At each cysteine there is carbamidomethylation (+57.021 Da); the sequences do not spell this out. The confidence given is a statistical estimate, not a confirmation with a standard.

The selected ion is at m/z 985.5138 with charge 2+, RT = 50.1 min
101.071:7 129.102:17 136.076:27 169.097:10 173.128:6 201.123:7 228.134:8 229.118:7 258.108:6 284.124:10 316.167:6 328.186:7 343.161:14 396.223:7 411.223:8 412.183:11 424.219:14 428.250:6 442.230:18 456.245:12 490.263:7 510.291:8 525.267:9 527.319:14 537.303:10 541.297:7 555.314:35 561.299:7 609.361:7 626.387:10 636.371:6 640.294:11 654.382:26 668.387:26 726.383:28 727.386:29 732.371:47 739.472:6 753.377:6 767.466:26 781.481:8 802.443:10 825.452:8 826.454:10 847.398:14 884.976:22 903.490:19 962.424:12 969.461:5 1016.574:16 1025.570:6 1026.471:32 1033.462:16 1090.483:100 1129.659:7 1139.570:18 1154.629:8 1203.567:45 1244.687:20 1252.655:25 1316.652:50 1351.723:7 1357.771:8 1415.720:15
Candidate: VGGLDLVLIGADDPEAM[Oxidation]LR
Reliability: 0.99
Alternatives: nothing close
Modified residues: oxidation on M17
Theoretical neutral mass: 1969.0190 Da
Precursor mass error: -3.0 ppm
Bonds covered: 9 of 18
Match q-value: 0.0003
Protein match: Kinase (C0Q91_24805, D6AX13)
Residues: 136-154
Species: Streptomyces albidoflavus
Measured neutral mass: 1969.013 Da
Residues the ladder does not order: V1-D5, P14-R19
Annotated peaks: 129.102 (a2+), 228.134 (int. GGL), 229.118 (int. LD), 328.186 (int. DLV), 343.161 (int. GGLD), 424.219 (b5-H2O+), 442.230 (b5+), 527.319 (a6+), 537.303 (b6-H2O+), 555.314 (b6+), 626.387 (a7+), 636.371 (b7-H2O+), 654.382 (b7+), 732.371 (y6+), 739.472 (a8+), 767.466 (b8+), 847.398 (y7+), 962.424 (y8+), 969.461 (y9-CH4SO+), 1033.462 (y9+), 1090.483 (y10+), 1139.570 (y11-CH4SO+), 1203.567 (y11+), 1252.655 (y12-CH4SO+), 1316.652 (y12+), 1351.723 (y13-CH4SO+), 1415.720 (y13+)
Probably mixed in: VTPADQIDIITGALAGTANK, 2+, precursor 985.03. Ions: 201.123 (b2+), 490.263 (y5+), 561.299 (y6+), 802.443 (y9+), 903.490 (y10+), 1016.574 (y11+), 1129.659 (y12+), 1244.687 (y13+), 1357.771 (y14+)

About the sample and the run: Digestion of the proteins employed trypsin. Fragmentation: HCD; instrument: Orbitrap Exploris 480.